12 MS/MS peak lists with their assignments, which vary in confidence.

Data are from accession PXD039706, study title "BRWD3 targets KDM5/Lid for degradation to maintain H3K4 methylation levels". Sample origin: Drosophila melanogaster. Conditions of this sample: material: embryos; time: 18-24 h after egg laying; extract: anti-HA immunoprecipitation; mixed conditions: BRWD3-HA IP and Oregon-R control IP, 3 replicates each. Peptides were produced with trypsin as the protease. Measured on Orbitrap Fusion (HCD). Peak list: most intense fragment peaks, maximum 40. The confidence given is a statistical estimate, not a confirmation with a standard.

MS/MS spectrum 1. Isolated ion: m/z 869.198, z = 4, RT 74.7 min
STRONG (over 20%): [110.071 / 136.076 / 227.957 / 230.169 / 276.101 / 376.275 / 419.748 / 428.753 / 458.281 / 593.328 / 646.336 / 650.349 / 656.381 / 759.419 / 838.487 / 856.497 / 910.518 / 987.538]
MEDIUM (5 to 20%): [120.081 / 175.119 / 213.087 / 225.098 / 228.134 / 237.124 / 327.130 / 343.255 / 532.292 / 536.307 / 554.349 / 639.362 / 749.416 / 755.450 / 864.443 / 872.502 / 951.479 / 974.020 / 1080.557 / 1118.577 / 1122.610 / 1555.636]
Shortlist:
1. [TMT6plex]-IDPTVTMMQVEDK[TMT6plex]PDVTYSDVGGC[Carbamidomethyl]K[TMT6plex] via the M+1 peak (0.99)
Measured neutral mass: 3472.763 Da (M+1 peak)
Explained peaks: 136.076 Y immonium, 213.087 internal DP, 228.134 internal QV, 230.169 cleaved tag, 343.255 b1, 376.275 y1, 458.281 b2, 536.307 y2, 593.328 y3, 650.349 y4, 656.381 b4, 749.416 y5, 755.450 b5, 838.487 b6-H2O, 856.497 b6, 864.443 y6, 951.479 y7, 974.020 b13(2+), 987.538 b7, 1118.577 b8

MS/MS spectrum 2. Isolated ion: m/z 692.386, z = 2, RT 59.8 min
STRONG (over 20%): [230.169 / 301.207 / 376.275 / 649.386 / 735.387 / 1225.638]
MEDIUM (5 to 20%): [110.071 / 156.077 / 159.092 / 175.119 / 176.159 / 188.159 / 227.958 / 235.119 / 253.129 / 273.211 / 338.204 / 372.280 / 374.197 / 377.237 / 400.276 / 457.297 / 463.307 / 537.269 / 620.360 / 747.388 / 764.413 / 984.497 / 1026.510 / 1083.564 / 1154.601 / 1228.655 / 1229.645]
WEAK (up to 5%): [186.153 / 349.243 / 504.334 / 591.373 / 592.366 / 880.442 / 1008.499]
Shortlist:
1. [TMT6plex]-AVGYDWSK[TMT6plex] (0.99)
Measured neutral mass: 1382.757 Da
Explained peaks: 159.092 W immonium, 230.169 cleaved tag, 273.211 a1, 301.207 b1, 372.280 a2, 374.197 y4-NH3(2+), 376.275 y1, 400.276 b2, 457.297 b3, 463.307 y2, 592.366 a4, 620.360 b4, 649.386 y3, 735.387 b5, 747.388 y4-NH3, 764.413 y4, 984.497 y6, 1008.499 b7, 1083.564 y7

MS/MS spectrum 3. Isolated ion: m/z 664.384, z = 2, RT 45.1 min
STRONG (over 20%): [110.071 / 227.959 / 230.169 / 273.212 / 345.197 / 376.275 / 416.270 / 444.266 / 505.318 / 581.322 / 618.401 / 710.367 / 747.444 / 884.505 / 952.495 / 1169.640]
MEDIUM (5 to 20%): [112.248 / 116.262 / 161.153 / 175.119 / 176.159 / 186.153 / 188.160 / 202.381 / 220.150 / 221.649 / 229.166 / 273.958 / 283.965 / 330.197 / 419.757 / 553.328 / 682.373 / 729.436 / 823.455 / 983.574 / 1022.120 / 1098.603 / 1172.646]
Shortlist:
1. [TMT6plex]-N[Deamidated]VHELEK[TMT6plex] (0.99)
Measured neutral mass: 1326.753 Da
Explained peaks: 110.071 H immonium, 230.169 cleaved tag, 345.197 b1, 376.275 y1, 416.270 a2, 444.266 b2, 505.318 y2, 553.328 a3, 581.322 b3, 618.401 y3, 682.373 a4, 710.367 b4, 729.436 y4-H2O, 747.444 y4, 823.455 b5, 884.505 y5, 952.495 b6, 983.574 y6

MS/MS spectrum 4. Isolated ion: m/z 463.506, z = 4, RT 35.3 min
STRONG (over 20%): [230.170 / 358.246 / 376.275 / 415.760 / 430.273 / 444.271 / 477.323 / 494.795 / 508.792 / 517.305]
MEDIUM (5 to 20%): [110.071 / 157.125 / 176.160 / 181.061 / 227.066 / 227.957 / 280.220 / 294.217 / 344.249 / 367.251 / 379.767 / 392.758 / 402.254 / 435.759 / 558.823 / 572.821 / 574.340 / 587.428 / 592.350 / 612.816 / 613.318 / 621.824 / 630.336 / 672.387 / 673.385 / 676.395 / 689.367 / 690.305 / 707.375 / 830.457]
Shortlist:
1. [TMT6plex]-K[TMT6plex]QN[Deamidated]GEQDDTK[TMT6plex] (0.98)
Measured neutral mass: 1849.995 Da
Explained peaks: 230.170 cleaved tag, 294.217 b1(2+), 358.246 b2(2+), 376.275 y1, 415.760 b3(2+), 435.759 b4-NH3(2+), 444.271 b4(2+), 477.323 y2, 508.792 b5(2+), 572.821 b6(2+), 574.340 y3-H2O, 587.428 b1, 592.350 y3, 621.824 b7-NH3(2+), 630.336 b7(2+), 689.367 y4-H2O, 707.375 y4

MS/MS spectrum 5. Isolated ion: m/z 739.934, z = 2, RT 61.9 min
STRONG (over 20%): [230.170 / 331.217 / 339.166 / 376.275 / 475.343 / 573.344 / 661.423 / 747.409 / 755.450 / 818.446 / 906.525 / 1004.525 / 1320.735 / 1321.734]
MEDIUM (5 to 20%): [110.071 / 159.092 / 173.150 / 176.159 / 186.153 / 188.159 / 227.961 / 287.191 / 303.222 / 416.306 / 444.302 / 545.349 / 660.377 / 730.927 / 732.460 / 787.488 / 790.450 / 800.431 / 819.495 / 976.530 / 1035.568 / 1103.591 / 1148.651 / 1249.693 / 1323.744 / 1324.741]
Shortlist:
1. [TMT6plex]-TIESSAWVK[TMT6plex] (0.99)
Measured neutral mass: 1477.853 Da
Explained peaks: 159.092 W immonium, 230.170 cleaved tag, 303.222 a1, 331.217 b1, 376.275 y1, 416.306 a2, 444.302 b2, 475.343 y2, 545.349 a3, 573.344 b3, 660.377 b4, 661.423 y3, 730.927 precursor-H2O(2+), 732.460 y4, 747.409 b5, 790.450 a6, 800.431 b6-H2O, 818.446 b6, 819.495 y5, 906.525 y6, 976.530 a7, 1004.525 b7, 1035.568 y7, 1103.591 b8, 1148.651 y8

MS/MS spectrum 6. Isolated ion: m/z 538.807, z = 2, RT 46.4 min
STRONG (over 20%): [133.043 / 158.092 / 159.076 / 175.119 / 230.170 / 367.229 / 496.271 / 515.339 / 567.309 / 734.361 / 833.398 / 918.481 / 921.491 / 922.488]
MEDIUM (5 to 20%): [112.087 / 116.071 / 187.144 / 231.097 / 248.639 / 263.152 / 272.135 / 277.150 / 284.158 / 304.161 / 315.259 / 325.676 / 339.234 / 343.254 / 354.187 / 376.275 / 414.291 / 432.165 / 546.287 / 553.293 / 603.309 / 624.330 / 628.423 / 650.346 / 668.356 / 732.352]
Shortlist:
1. [TMT6plex]-IATLC[Carbamidomethyl]NR (0.98)
Measured neutral mass: 1075.599 Da
Explained peaks: 112.087 R-NH3 immonium, 133.043 C(cam) immonium, 158.092 y1-NH3, 175.119 y1, 230.170 cleaved tag, 272.135 y2-NH3, 315.259 a1, 343.254 b1, 414.291 b2, 432.165 y3-NH3, 515.339 b3, 628.423 b4, 734.361 y6

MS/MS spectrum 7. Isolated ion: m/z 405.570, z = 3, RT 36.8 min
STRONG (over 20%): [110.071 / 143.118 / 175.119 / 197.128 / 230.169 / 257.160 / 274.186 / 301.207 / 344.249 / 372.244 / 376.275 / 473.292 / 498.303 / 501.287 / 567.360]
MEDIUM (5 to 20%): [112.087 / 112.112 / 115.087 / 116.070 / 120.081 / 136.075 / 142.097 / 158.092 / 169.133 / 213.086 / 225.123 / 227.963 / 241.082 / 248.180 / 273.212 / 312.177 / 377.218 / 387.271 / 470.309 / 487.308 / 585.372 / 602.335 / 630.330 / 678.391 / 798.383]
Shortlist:
1. [TMT6plex]-AAEEPTIVR (0.99)
Measured neutral mass: 1213.688 Da
Explained peaks: 112.087 R-NH3 immonium, 158.092 y1-NH3, 175.119 y1, 230.169 cleaved tag, 257.160 y2-NH3, 273.212 a1, 274.186 y2, 301.207 b1, 344.249 a2, 372.244 b2, 387.271 y3, 470.309 y4-H2O, 473.292 a3, 501.287 b3, 567.360 y5-H2O, 585.372 y5, 602.335 a4, 630.330 b4

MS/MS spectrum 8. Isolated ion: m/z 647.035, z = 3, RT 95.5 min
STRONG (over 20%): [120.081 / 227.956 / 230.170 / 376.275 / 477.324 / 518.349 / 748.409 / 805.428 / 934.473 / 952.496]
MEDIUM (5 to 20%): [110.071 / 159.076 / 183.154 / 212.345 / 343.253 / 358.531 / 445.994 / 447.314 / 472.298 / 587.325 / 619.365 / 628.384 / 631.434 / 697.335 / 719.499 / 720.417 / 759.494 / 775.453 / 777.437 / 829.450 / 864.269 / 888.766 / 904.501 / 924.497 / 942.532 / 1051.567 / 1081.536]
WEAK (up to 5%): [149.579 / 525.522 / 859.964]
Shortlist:
1. [TMT6plex]-LEFE[Carbamidomethyl]EFVQLAAK[TMT6plex] (0.35)
2. [TMT6plex]-LEFEE[Carbamidomethyl]FVQLAAK[TMT6plex] (0.35)
3. another sequence or form (0.30)
The doubt is over which residue is modified.
Measured neutral mass: 1938.083 Da
Explained peaks, taking the likeliest candidate: 120.081 F immonium, 230.170 cleaved tag, 343.253 b1, 376.275 y1, 447.314 y2, 472.298 b2, 518.349 y3, 619.365 b3, 631.434 y4, 759.494 y5, 777.437 a4, 805.428 b4, 934.473 b5, 1081.536 b6

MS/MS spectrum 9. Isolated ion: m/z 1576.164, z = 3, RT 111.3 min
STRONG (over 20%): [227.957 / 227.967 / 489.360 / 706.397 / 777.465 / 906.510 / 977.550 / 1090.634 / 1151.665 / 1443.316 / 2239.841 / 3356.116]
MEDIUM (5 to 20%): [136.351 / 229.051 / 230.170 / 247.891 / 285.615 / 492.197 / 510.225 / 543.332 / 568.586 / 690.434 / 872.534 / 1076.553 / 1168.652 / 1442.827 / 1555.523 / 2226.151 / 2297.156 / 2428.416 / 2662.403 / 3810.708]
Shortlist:
1. [TMT6plex]-IEAYLSAISC[Carbamidomethyl]PNAEVANQISEIVNSETVNQVGGFISSNLK[TMT6plex] via the M+2 peak (0.50)
2. another sequence or form (0.50)
Measured neutral mass: 4725.470 Da (M+2 peak)
Explained peaks: 230.170 cleaved tag, 489.360 y2, 543.332 b3, 690.434 y4, 706.397 b4, 777.465 y5, 872.534 y6-H2O, 906.510 b6, 977.550 b7, 1090.634 b8, 1151.665 y9

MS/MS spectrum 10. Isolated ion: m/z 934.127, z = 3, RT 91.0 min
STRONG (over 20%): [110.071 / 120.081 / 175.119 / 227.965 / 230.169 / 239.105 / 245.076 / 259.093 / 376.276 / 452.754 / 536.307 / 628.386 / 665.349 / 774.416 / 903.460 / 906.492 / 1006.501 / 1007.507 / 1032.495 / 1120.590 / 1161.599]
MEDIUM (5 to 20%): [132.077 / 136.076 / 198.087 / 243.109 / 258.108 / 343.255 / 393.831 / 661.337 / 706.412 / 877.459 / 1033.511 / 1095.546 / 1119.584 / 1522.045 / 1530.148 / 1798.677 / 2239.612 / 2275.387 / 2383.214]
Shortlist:
1. [TMT6plex]-ENSTLEEFLDEEDILQEC[Carbamidomethyl]K[TMT6plex] via the M+1 peak (0.90)
Measured neutral mass: 2799.359 Da (M+1 peak)
Explained peaks: 120.081 F immonium, 230.169 cleaved tag, 376.276 y1, 536.307 y2, 661.337 b4, 665.349 y3, 774.416 b5, 903.460 b6, 906.492 y5, 1032.495 b7

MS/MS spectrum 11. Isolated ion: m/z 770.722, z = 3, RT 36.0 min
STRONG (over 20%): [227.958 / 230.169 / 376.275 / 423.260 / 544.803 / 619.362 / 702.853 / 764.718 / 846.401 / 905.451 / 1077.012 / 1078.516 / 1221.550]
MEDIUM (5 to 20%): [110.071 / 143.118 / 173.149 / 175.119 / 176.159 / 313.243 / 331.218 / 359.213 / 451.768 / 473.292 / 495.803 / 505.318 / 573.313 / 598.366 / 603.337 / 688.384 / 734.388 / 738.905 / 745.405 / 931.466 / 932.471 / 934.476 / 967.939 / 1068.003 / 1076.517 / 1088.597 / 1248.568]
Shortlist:
1. [TMT6plex]-EK[TMT6plex]EGADGSGDGNDNEK[TMT6plex] via the M+1 peak (0.99)
Measured neutral mass: 2309.144 Da (M+1 peak)
Explained peaks: 230.169 cleaved tag, 331.218 a1, 359.213 b1, 376.275 y1, 423.260 b3(2+), 451.768 b4(2+), 505.318 y2, 544.803 b6(2+), 573.313 b7(2+), 619.362 y3, 702.853 b10(2+), 734.388 y4, 764.718 precursor-NH3(3+), 905.451 y6, 1088.597 b6, 1221.550 y10

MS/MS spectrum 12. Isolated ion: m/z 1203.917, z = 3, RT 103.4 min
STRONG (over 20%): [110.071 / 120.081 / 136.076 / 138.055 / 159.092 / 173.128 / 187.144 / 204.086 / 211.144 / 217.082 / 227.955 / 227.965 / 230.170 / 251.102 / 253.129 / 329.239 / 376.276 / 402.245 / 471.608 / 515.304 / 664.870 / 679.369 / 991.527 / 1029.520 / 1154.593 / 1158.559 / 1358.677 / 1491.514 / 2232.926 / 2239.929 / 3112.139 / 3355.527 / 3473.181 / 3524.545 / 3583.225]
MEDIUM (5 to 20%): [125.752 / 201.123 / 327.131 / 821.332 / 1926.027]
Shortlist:
1. [TMT6plex]-VADIFSEYYIC[Carbamidomethyl]NFNDAVTVEDLPADETLR via the M+1 peak (0.85)
2. another sequence or form (0.15)
Measured neutral mass: 3608.729 Da (M+1 peak)
Explained peaks: 120.081 F immonium, 136.076 Y immonium, 230.170 cleaved tag, 329.239 b1, 515.304 b3, 991.527 b7, 1029.520 y9, 1154.593 b8, 1158.559 y10, 1358.677 y12